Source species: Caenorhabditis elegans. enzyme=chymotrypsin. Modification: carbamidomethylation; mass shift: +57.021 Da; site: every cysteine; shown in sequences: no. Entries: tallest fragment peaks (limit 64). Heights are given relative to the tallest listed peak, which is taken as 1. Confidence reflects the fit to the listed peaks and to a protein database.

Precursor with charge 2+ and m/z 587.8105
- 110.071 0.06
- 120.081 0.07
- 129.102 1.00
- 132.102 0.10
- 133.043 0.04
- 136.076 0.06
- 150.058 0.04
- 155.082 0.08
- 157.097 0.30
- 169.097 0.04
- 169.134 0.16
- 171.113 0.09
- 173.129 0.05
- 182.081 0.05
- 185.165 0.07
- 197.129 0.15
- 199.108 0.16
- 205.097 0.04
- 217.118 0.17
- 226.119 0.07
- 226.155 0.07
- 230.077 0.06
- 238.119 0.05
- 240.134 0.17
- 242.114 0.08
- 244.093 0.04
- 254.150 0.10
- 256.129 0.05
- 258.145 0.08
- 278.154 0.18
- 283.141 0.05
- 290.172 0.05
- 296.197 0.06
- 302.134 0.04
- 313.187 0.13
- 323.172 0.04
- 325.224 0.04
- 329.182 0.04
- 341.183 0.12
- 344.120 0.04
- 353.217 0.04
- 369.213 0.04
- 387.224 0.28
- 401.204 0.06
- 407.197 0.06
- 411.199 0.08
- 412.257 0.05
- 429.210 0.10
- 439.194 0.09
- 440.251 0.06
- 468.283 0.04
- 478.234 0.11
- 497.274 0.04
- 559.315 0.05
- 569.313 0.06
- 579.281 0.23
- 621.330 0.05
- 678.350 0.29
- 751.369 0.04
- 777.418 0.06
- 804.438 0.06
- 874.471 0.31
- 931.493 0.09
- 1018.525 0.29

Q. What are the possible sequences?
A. GVSGPVVTAEKM - 99%

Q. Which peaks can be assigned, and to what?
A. 129.102 (a2); 150.058 (y1); 155.082 (internal GP); 157.097 (b2); 169.134 (internal PV-CO); 197.129 (internal PV); 226.119 (b3-H2O); 240.134 (internal EK-H2O); 242.114 (internal SGP); 254.150 (internal GPV); 258.145 (internal EK); 278.154 (y2); 283.141 (b4-H2O); 296.197 (internal PVV); 302.134 (internal TAE); 329.182 (internal AEK); 341.183 (internal VSGP); 353.217 (internal GPVV); 401.204 (internal VTAE); 407.197 (y3); 468.283 (internal PVVTA); 478.234 (y4); 497.274 (b6); 579.281 (y5); 678.350 (y6); 777.418 (y7); 874.471 (y8); 931.493 (y9); 1018.525 (y10)

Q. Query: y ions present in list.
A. y1, y2, y3, y4, y5, y6, y7, y8, y9 and y10.

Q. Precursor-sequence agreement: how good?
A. Theoretical m/z 587.8105; mass error +0.1 ppm.